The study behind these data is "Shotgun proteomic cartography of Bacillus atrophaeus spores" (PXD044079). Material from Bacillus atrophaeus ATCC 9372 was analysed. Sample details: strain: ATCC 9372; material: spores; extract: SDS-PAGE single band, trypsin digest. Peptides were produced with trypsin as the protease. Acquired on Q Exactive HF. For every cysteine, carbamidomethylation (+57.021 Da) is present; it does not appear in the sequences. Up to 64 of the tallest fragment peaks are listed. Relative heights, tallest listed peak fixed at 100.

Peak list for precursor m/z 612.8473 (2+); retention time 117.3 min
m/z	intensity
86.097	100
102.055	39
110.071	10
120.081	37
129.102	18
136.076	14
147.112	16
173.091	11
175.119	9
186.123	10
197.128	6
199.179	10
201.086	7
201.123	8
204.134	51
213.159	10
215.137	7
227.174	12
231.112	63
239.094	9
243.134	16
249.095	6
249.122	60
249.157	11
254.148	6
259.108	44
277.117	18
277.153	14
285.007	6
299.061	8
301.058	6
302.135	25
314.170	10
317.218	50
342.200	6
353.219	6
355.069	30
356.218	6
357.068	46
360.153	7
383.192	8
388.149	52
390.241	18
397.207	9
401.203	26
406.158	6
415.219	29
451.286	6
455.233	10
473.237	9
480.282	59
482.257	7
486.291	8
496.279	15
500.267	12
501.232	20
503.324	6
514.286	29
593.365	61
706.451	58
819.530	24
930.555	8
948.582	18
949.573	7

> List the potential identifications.
EFELLLYLGK
Chance of being right: 0.99

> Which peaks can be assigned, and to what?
[(147.11, "y1"), (204.13, "y2"), (317.22, "y3"), (480.28, "y4"), (593.37, "y5"), (706.45, "y6"), (819.53, "y7"), (948.58, "y8"), (277.12, "b2"), (406.16, "b3"), (129.10, "y1-H2O"), (186.12, "y2-H2O"), (930.56, "y8-H2O"), (259.11, "b2-H2O"), (388.15, "b3-H2O"), (501.23, "b4-H2O"), (102.06, "a1"), (249.12, "a2"), (199.18, "internal-LL-CO"), (215.14, "internal-EL-CO"), (227.17, "internal-LL"), (243.13, "internal-EL"), (249.16, "internal-LY-CO"), (277.15, "internal-LY"), (356.22, "internal-ELL"), (390.24, "internal-LLY"), (503.32, "internal-LLLY"), (86.10, "imm(L/I)"), (120.08, "imm(F)"), (136.08, "imm(Y)")]